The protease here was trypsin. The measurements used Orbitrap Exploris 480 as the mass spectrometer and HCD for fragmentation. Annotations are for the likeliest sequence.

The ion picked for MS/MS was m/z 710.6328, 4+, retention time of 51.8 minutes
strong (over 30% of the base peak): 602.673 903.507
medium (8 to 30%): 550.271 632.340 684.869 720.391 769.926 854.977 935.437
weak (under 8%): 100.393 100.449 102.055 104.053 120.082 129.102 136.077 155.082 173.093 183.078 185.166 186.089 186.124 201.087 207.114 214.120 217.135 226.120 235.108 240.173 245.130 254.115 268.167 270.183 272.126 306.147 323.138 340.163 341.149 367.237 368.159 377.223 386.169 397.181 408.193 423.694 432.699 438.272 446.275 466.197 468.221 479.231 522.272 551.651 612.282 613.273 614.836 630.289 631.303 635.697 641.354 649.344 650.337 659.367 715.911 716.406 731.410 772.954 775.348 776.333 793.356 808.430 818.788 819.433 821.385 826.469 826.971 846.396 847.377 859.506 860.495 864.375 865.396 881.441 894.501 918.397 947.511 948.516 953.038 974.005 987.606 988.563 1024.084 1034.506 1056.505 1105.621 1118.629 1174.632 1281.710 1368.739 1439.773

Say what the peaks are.
446.275 y4+ | 632.340 y6+ +GE | 731.410 y7+ +V | 859.506 y8+ +K | 987.606 y9+ +K | 1118.629 y10+ +M | 1281.710 y11+ +Y | 641.354 y11++ | 1368.739 y12+ +S | 684.869 y12++ | 1439.773 y13+ +A | 720.391 y13++ | 769.926 y14++ +V | 826.469 y15++ +I | 854.977 y16++ +G | 903.507 y17++ +P | 602.673 y17+++ | 953.038 y18++ +V | 635.697 y18+++ | 988.563 y19++ +A | 659.367 y19+++ | 1024.084 y20++ +A | 1105.621 y21++ +Y | 818.788 y23+++ +PF | 201.087 b2+ +EA | 272.126 b3+ +A | 386.169 b4+ +N | 630.289 b6+ +PF | 793.356 b7+ +Y | 935.437 b9+ +AA | 1034.506 b10+ +V | 894.501 y17-H2O++ | 183.078 b2-H2O+ | 254.115 b3-H2O+ | 368.159 b4-H2O+ | 466.197 b5-NH3+ | 612.282 b6-H2O+ | 613.273 b6-NH3+ | 775.348 b7-H2O+ | 776.333 b7-NH3+ | 846.396 b8-H2O+ | 847.377 b8-NH3+ | 918.397 b9-NH3+ | 102.055 a1+ | 173.093 a2+ | 155.082 internal PG | 186.089 internal AN | 207.114 internal YA-CO | 217.135 internal PF-CO | 235.108 internal YA | 245.130 internal PF | 268.167 internal AVP | 270.183 internal GIV | 306.147 internal YAA | 367.237 internal VPGI | 408.193 internal PFY | 438.272 internal PGIVA | 479.231 internal PFYA | 550.271 internal PFYAA | 104.053 immonium M | 120.082 immonium F | 136.077 immonium Y | 826.971 y15++ iso1

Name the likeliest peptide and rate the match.
* EAANPFYAAVPGIVASYMKKVGEITGR, 99%

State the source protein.
Pyruvate:ferredoxin oxidoreductase (poR, Q726T1, Nitratidesulfovibrio vulgaris), residues 230 to 256.